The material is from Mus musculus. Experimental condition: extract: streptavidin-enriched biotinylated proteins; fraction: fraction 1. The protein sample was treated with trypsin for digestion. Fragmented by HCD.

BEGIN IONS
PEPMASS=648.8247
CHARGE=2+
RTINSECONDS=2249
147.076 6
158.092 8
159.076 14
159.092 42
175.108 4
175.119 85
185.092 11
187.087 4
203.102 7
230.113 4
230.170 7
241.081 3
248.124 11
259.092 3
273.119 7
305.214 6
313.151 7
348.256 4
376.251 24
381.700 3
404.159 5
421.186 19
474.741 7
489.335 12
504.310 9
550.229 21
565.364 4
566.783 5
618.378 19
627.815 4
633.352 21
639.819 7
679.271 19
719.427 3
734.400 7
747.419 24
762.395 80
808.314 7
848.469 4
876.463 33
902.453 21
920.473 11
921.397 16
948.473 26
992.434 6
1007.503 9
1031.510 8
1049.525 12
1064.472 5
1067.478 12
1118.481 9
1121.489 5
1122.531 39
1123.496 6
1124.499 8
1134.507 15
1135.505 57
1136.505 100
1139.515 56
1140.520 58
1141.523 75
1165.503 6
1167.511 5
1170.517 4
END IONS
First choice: [+304.2071]-ALEEEMDR (0.99)
Molecular formula: C47[13C]7H90N12[15N]2O20S
Calculated monoisotopic mass: 1295.6352 Da
Error: -0.3 ppm
Organism: Mus musculus
Neutral mass: 1295.635 Da
Peak identities:
mz,ion
175.119,y_1
421.186,y_3
550.229,y_4
679.271,y_5
808.314,y_6
921.397,y_7
376.251,b_1
489.335,b_2
618.378,b_3
747.419,b_4
876.463,b_5
1007.503,b_6
1122.531,b_7
158.092,y_1-NH3
273.119,y_2-NH3
404.159,y_3-NH3
348.256,a_1
719.427,a_4
848.469,a_5
639.819,p-H2O²⁺
305.214,intact tag